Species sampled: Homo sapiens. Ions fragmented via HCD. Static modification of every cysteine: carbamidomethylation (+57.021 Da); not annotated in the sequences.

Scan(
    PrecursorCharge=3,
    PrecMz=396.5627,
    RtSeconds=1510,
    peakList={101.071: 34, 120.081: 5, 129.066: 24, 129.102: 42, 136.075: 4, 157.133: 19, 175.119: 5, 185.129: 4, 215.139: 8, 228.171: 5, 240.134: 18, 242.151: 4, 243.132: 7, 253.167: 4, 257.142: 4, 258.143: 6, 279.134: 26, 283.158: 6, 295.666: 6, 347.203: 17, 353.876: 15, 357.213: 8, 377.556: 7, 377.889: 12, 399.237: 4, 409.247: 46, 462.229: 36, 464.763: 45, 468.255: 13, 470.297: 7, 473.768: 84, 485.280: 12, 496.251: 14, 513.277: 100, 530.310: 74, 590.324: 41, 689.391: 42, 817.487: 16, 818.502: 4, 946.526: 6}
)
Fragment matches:
m/z 175.119: y1 +R
m/z 347.203: y3 +AT
m/z 462.229: y4 +D
m/z 590.324: y5 +K
m/z 295.666: y5^2+
m/z 689.391: y6 +V
m/z 817.487: y7 +K
m/z 409.247: y7^2+
m/z 946.526: y8 +E
m/z 473.768: y8^2+
m/z 530.310: y9^2+ +I
m/z 353.876: y9^3+
m/z 377.556: y10^3+ +A
m/z 129.066: b2 +GA
m/z 242.151: b3 +I
m/z 464.763: y8-18^2+
m/z 101.071: a2
m/z 157.133: int(AI-28)
m/z 185.129: int(AI)
m/z 215.139: int(IE-28)
m/z 228.171: int(KV)
m/z 240.134: int(EK-18)
m/z 243.132: int(IE)
m/z 258.143: int(EK)
m/z 357.213: int(EKV)
m/z 470.297: int(IEKV)
Hits:
* GAIEKVKDATR (prob. 99%)
PTMs: none
Elemental formula: C50H90N16O17
Monoisotopic mass: 1186.6670 Da
Error: -0.6 ppm
Matched intensity: 70%
Backbone bonds with an ion: 9 of 10
Protein match: Carbamoyl-phosphate synthase [ammonia], mitochondrial (CPS1, P31327)
Position in protein: 1218-1228
Species: Homo sapiens
Measured neutral mass: 1186.666 Da